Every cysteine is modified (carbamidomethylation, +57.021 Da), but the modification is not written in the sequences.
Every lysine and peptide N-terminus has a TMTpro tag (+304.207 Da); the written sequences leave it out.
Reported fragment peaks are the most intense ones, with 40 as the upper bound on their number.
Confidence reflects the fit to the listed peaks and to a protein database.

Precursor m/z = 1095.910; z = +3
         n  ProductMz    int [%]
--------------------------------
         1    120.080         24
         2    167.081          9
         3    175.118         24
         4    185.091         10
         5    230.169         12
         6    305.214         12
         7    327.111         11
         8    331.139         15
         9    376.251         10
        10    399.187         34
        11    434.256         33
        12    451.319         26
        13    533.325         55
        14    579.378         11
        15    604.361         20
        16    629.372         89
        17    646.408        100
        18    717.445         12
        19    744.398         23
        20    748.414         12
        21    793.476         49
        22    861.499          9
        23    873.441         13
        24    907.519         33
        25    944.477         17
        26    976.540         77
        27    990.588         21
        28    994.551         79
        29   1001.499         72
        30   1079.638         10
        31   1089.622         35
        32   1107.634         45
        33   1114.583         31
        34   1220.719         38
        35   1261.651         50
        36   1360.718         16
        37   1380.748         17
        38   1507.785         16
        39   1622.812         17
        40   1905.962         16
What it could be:
1) EVIFNSLLCPSVDFVFLGAEDGGQVLR, probability 0.99
Explained intensity: 87%; From protein: Alpha-2-macroglobulin (A2M, Q7SIH1); Observed mass: 3284.708 Da
Ion assignments:
* 175.118 = y1 +R
* 629.372 = y6
* 744.398 = y7 +D
* 873.441 = y8 +E
* 944.477 = y9 +A
* 1001.499 = y10 +G
* 1114.583 = y11 +L
* 1261.651 = y12 +F
* 1360.718 = y13 +V
* 1507.785 = y14 +F
* 1622.812 = y15 +D
* 1905.962 = y18 +PSV
* 434.256 = b1 +E
* 533.325 = b2 +V
* 646.408 = b3 +I
* 793.476 = b4 +F
* 907.519 = b5 +N
* 994.551 = b6 +S
* 1107.634 = b7 +L
* 1220.719 = b8 +L
* 1380.748 = b9 +C
* 976.540 = b6-18
* 1089.622 = b7-18
* 1079.638 = a7
* 167.081 = int PS-18
* 185.091 = int PS
* 399.187 = int PSVD
* 120.080 = immonium F
* 305.214 = intact tag

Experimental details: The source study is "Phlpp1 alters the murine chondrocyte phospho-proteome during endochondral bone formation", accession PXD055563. The material is from Mus musculus. Conditions of this sample: material: chondrocytes; extract: total protein (unenriched); fraction: 02. Enzyme used for proteolysis: trypsin. Tandem mass spectra were obtained on Orbitrap Fusion Lumos.